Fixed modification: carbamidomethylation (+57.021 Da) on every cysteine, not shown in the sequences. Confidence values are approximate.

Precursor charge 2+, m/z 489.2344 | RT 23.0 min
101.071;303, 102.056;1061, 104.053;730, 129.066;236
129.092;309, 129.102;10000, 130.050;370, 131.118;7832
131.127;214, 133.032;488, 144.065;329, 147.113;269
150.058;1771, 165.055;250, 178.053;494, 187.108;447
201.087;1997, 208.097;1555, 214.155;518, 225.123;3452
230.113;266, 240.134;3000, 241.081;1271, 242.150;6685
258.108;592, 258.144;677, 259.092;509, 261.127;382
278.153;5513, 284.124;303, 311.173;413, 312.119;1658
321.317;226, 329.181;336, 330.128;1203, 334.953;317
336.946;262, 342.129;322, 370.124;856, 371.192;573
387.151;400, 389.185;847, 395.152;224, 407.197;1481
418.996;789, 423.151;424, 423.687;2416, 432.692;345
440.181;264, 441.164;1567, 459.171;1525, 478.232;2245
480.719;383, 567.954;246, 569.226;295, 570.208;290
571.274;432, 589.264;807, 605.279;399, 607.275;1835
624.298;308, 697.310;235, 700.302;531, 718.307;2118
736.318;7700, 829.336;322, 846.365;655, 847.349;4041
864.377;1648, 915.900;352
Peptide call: LQEEAEKM, probability 0.99
Modified residues: none
Mass error: +0.7 ppm
Share of listed intensity explained: 66%
Backbone bonds with an ion: 7 of 7
Protein match: Plectin (PLEC, Q15149)
Species: Homo sapiens
Observed mass: 976.454 Da
Fragment matches: 150.058 y1; 278.153 y2; 407.197 y3; 478.232 y4; 607.275 y5; 736.318 y6; 864.377 y7; 432.692 y7^2; 242.150 b2; 371.192 b3; 571.274 b5; 261.127 y2-NH3; 389.185 y3-H2O; 589.264 y5-H2O; 718.307 y6-H2O; 846.365 y7-H2O; 847.349 y7-NH3; 423.687 y7-H2O^2; 225.123 b2-NH3; 214.155 a2; 480.719 precursor-NH3^2; 201.087 int(EA); 230.113 int(QE-CO); 240.134 int(EK-H2O); 241.081 int(EE-H2O); 258.108 int(QE); 258.144 int(EK); 259.092 int(EE); 311.173 int(AEK-H2O); 312.119 int(EEA-H2O); 329.181 int(AEK); 330.128 int(EEA); 387.151 int(QEE); 459.171 int(EEAE); 101.071 imm. Q; 102.056 imm. E; 104.053 imm. M

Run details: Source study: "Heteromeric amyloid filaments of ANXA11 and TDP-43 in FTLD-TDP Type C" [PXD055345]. This one is from Homo sapiens. Sample conditions: material: prefrontal cortex, sarkosyl-insoluble filament extract; clinical group: FTLD-TDP type C; extract: sarkosyl-insoluble, chymotrypsin digest; fraction: 5. Enzyme used for proteolysis: chymotrypsin. Measured on Q Exactive Plus (HCD).